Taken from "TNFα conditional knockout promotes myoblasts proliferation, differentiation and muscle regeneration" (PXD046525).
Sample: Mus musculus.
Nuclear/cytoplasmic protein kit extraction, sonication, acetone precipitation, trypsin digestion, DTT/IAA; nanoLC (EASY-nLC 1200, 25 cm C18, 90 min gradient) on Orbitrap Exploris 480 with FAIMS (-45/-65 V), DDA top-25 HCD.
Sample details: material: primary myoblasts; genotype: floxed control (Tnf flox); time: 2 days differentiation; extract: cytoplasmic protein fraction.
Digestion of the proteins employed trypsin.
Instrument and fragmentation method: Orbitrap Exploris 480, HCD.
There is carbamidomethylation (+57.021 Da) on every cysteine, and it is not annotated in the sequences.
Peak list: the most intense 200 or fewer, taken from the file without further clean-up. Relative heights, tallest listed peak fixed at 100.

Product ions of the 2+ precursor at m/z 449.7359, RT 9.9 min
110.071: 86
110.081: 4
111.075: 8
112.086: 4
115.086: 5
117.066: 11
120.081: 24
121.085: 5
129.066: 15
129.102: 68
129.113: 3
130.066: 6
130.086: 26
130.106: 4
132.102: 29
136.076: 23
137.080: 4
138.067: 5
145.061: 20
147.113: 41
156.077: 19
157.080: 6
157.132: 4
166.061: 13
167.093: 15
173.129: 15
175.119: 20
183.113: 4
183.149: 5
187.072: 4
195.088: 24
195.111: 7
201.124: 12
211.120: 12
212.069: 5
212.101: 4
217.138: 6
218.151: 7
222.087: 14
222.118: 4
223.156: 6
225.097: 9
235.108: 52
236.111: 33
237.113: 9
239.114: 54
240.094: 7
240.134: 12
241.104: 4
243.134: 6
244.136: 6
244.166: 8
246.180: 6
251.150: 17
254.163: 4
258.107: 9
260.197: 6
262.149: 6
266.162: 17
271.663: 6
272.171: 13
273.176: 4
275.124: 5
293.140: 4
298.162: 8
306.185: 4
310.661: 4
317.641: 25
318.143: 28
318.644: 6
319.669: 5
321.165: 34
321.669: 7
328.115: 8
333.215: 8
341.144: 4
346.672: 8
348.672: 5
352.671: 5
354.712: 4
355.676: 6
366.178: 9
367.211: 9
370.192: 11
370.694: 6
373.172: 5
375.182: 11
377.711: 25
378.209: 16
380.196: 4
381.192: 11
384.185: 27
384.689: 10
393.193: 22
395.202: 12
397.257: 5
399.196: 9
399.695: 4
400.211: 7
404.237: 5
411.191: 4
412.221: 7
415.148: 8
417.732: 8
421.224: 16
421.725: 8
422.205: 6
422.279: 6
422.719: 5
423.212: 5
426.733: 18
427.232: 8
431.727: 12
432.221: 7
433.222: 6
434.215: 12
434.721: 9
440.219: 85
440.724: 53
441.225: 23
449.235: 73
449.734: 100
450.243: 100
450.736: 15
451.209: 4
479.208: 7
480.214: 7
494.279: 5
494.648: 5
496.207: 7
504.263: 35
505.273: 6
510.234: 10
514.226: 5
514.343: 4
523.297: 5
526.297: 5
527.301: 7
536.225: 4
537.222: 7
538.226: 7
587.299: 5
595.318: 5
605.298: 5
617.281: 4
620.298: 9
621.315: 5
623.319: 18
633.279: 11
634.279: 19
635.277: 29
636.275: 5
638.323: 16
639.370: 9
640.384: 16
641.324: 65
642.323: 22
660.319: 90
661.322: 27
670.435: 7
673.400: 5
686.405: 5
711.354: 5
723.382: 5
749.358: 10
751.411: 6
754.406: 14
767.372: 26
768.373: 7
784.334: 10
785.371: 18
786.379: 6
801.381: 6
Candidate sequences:
1. GSLHKDEL (99%)
PTMs: none; Formula: C38H63N11O14; Intensity explained: 28%; Bond coverage: 7 of 7; Protein match: Prolyl 3-hydroxylase 1 (P3h1, Q3V1T4); Protein positions: 732-739; Neutral mass: 897.457 Da; Order taken from the database: none
Annotation: 132.102 y1, 504.263 y4, 641.324 y5, 321.165 y5^2, 754.406 y6, 377.711 y6^2, 421.224 y7^2, 145.061 b2, 395.202 b4, 523.297 b5, 262.149 b5^2, 638.323 b6, 319.669 b6^2, 767.372 b7, 384.185 b7^2, 243.134 y2-18, 623.319 y5-18, 412.221 y7-18^2, 240.134 b3-18, 310.661 b6-18^2, 749.358 b7-18, 375.182 b7-18^2, 117.066 a2, 367.211 a4, 449.734 precursor^2, 373.172 KDE internal, 110.071 imm. H, 111.075 imm. H isotope, 321.669 y5^2 isotope, 378.209 y6^2 isotope, 384.689 b7^2 isotope, 421.725 y7^2 isotope, 642.323 y5 isotope, 768.373 b7 isotope